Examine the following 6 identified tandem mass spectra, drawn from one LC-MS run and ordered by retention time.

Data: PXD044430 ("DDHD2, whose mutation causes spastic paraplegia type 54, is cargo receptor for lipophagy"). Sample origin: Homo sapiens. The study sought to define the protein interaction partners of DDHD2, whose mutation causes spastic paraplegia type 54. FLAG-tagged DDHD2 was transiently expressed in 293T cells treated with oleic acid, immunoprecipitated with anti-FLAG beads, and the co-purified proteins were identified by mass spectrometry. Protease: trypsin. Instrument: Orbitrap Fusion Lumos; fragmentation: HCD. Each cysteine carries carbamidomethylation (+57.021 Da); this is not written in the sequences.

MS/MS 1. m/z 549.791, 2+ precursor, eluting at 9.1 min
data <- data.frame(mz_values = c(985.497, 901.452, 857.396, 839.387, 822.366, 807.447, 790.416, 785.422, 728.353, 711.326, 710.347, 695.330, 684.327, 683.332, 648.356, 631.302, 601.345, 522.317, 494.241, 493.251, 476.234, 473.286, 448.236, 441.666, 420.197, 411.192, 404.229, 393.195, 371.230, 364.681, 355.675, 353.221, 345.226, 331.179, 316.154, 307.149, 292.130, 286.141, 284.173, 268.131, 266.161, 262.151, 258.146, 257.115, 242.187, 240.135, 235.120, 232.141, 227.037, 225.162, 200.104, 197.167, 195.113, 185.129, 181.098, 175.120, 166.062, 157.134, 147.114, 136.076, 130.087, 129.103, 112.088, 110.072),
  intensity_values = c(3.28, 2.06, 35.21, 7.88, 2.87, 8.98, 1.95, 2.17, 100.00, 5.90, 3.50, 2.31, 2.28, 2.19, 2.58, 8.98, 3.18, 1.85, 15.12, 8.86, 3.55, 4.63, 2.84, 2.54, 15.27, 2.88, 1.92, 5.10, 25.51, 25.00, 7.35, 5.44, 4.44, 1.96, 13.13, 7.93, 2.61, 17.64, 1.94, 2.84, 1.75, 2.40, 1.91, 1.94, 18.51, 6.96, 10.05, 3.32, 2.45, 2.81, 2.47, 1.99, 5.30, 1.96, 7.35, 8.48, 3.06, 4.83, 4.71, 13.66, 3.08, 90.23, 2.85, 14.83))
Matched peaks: 110.07 [imm H], 112.09 [imm R-NH3], 175.12 [y1], 225.16 [b2-NH3], 235.12 [int PH], 240.14 [int KE-H2O], 242.19 [b2], 258.15 [int KE], 262.15 [y2], 307.15 [y5-H2O^2], 316.15 [y5^2], 353.22 [b3-H2O], 355.68 [y6-H2O^2], 364.68 [y6^2], 371.23 [b3], 393.20 [y3], 420.20 [y7-H2O^2], 476.23 [y4-H2O], 493.25 [y8^2], 494.24 [y4], 631.30 [y5], 710.35 [y6-H2O], 711.33 [y6-NH3], 728.35 [y6], 839.39 [y7-H2O], 857.40 [y7], 985.50 [y8]
Suggested sequence: LKEPHTMSR, near certain, 99%
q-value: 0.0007; Species: Homo sapiens

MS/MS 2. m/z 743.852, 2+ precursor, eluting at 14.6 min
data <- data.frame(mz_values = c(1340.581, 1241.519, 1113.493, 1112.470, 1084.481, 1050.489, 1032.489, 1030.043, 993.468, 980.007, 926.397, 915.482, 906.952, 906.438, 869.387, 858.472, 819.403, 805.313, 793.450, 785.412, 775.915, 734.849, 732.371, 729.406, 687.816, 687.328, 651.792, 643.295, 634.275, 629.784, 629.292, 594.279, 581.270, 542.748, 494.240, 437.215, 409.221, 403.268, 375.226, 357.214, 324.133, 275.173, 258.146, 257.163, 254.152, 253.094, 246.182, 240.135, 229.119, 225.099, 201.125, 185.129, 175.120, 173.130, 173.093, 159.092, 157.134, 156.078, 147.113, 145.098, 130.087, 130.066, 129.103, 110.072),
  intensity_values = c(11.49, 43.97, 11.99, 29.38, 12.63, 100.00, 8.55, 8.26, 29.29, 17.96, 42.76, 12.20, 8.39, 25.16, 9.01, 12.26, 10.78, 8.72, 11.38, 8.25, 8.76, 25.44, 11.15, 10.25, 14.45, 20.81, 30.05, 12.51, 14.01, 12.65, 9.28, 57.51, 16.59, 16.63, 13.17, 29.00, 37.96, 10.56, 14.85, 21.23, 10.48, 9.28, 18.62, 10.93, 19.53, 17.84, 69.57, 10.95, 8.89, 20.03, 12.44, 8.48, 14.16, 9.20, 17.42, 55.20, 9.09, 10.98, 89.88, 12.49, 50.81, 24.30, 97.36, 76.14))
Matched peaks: 110.07 [imm H], 129.10 [y1-H2O], 130.09 [y1-NH3], 147.11 [y1], 157.13 [a2], 159.09 [imm W], 185.13 [b2], 201.13 [int EV-CO], 225.10 [int DH-CO], 229.12 [int EV], 246.18 [y2], 253.09 [int DH], 324.13 [int ADH], 357.21 [y3-H2O], 375.23 [y3], 409.22 [a4], 437.22 [b4], 494.24 [b5], 581.27 [b6], 594.28 [y12^2], 651.79 [y13^2], 732.37 [y7], 734.85 [p-H2O^2], 819.40 [y8], 869.39 [b10], 906.44 [y9], 926.40 [b11], 993.47 [y10], 1050.49 [y11], 1241.52 [b13], 1340.58 [b14]
Suggested sequence: LADHGSSSGGGWEVK, near certain, 99%
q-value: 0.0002; Species: Homo sapiens

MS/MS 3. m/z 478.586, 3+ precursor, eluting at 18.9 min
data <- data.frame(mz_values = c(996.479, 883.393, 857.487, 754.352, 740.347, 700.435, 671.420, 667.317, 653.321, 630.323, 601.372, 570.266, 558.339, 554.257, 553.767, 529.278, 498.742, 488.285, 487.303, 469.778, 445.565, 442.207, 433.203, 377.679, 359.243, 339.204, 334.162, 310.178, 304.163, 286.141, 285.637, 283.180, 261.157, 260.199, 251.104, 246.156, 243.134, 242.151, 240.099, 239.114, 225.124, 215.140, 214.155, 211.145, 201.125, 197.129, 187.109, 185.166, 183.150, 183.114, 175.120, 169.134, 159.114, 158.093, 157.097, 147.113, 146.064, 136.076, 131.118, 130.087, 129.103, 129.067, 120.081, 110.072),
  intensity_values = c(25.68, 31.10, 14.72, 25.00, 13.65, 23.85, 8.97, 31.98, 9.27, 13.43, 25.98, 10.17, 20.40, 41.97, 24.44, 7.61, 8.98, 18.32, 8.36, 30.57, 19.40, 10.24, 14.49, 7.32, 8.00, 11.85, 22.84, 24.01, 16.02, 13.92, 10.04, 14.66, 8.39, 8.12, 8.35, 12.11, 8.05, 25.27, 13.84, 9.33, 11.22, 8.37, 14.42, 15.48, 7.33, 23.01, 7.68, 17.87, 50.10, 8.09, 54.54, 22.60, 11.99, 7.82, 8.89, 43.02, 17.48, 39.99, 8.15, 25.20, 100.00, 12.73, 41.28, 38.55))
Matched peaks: 110.07 [imm H], 158.09 [y1-NH3], 169.13 [a2], 175.12 [y1], 197.13 [b2], 285.64 [y4^2], 304.16 [y2], 334.16 [y5^2], 339.20 [int PLQ], 377.68 [y6^2], 433.20 [y3], 442.21 [y7^2], 445.57 [y11^3], 498.74 [y8^2], 553.77 [y9-H2O^2], 554.26 [y9-NH3^2], 570.27 [y4], 630.32 [b11^2], 667.32 [y5], 754.35 [y6], 883.39 [y7], 996.48 [y8]
Suggested sequence: VPLQLESPHEER, near certain, 99%
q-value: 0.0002; Species: Homo sapiens

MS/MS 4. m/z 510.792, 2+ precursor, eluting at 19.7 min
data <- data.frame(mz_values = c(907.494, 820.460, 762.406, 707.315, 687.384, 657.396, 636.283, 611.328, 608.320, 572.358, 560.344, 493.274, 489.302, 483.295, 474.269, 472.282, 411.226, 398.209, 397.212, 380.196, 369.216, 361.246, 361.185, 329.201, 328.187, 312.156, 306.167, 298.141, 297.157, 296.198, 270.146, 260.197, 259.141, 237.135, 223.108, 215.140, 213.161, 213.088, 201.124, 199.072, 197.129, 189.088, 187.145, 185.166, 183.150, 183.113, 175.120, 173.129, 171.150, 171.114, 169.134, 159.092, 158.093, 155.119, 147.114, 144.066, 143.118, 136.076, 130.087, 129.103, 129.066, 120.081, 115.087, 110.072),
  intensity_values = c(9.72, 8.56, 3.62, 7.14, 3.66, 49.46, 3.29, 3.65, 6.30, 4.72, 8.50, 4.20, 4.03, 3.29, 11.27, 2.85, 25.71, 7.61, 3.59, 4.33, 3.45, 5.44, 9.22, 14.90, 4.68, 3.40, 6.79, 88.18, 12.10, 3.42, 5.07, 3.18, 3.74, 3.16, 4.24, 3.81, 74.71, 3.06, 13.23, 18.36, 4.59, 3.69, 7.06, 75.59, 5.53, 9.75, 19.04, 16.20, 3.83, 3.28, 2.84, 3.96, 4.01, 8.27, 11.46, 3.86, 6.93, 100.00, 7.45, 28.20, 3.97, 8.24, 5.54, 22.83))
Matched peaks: 129.10 [y1-H2O], 130.09 [y1-NH3], 136.08 [imm Y], 147.11 [y1], 173.13 [a2], 183.11 [b2-H2O], 201.12 [b2], 260.20 [y2], 297.16 [int PAQ], 329.20 [y6^2], 361.25 [y3], 472.28 [y4-NH3], 489.30 [y4], 560.34 [y5], 657.40 [y6], 820.46 [y7], 907.49 [y8]
Suggested sequence: LSYPAQTLK, near certain, 99%
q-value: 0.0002; Species: Homo sapiens

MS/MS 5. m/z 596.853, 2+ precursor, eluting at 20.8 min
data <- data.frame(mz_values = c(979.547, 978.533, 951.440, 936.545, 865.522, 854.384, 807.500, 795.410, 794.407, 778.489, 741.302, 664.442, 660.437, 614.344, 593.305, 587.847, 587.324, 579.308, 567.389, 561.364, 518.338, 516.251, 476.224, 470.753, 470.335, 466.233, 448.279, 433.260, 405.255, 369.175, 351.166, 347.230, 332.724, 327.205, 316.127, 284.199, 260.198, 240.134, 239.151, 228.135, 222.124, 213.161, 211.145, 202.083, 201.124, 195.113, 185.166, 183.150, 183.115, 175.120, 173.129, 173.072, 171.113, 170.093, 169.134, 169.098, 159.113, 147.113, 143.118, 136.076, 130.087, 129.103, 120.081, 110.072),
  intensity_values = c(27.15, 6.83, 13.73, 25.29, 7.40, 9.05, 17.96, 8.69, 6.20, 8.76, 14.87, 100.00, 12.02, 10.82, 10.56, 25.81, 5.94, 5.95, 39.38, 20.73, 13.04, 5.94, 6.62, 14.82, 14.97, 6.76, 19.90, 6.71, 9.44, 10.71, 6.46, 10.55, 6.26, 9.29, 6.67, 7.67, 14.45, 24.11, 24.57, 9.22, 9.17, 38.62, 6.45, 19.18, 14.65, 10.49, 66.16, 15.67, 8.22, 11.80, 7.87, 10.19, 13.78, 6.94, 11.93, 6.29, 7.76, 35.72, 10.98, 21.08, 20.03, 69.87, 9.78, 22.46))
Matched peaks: 120.08 [imm F], 129.10 [y1-H2O], 130.09 [y1-NH3], 147.11 [y1], 239.15 [b2-H2O], 240.13 [b2-NH3], 260.20 [y2], 347.23 [y3], 369.18 [b3-NH3], 448.28 [y4], 516.25 [b4-NH3], 561.36 [y5], 587.85 [p-H2O^2], 660.44 [y6], 807.50 [y7], 936.55 [y8]
Suggested sequence: QKEFVITSLK, near certain, 99%
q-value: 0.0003; Species: Homo sapiens
Probable co-eluting peptide: VLNSNPPPIIK, 2+, precursor 596.36. Ions: 213.16 [b2], 327.21 [b3], 470.34 [y4], 567.39 [y5], 664.44 [y6], 778.49 [y7], 865.52 [y8]

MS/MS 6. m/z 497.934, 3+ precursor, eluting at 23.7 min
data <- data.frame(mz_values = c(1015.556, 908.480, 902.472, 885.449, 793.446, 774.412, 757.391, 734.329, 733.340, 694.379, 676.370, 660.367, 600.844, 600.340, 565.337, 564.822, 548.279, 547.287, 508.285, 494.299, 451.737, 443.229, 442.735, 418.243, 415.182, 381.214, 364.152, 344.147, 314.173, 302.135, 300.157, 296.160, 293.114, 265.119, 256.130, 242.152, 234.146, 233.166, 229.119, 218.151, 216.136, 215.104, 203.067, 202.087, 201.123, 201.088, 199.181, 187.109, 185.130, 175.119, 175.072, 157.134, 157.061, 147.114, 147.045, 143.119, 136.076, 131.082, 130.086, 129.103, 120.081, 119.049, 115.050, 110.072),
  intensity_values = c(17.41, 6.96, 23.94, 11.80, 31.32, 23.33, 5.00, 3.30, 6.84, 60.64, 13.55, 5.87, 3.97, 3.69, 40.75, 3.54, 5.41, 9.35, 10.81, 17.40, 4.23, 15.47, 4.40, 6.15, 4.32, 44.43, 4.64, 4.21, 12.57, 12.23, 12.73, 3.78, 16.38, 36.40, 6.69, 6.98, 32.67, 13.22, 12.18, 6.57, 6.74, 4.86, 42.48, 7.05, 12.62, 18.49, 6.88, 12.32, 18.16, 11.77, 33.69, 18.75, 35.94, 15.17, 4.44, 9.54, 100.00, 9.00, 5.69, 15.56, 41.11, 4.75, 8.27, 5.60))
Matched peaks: 136.08 [imm Y], 175.12 [y1], 265.12 [a2], 293.11 [b2], 296.16 [int EAI-H2O], 314.17 [int EAI], 364.15 [b3], 418.24 [y3], 442.74 [y7-H2O^2], 443.23 [y7-NH3^2], 451.74 [y7^2], 508.29 [y8^2], 547.29 [y4], 564.82 [y9^2], 600.34 [y10^2], 600.84 [y10^2 13C], 660.37 [y5], 757.39 [y6-NH3], 774.41 [y6], 885.45 [y7-NH3], 902.47 [y7], 1015.56 [y8]
Suggested sequence: YEAIIQNLEKDR, near certain, 99%
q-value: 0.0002; Species: Homo sapiens
Probable co-eluting peptide: SDVEAIFSK, 2+, precursor 498.26. Ions: 147.11 [y1], 203.07 [b2], 234.15 [y2], 302.14 [b3], 381.21 [y3], 494.30 [y4], 565.34 [y5], 694.38 [y6], 793.45 [y7], 908.48 [y8]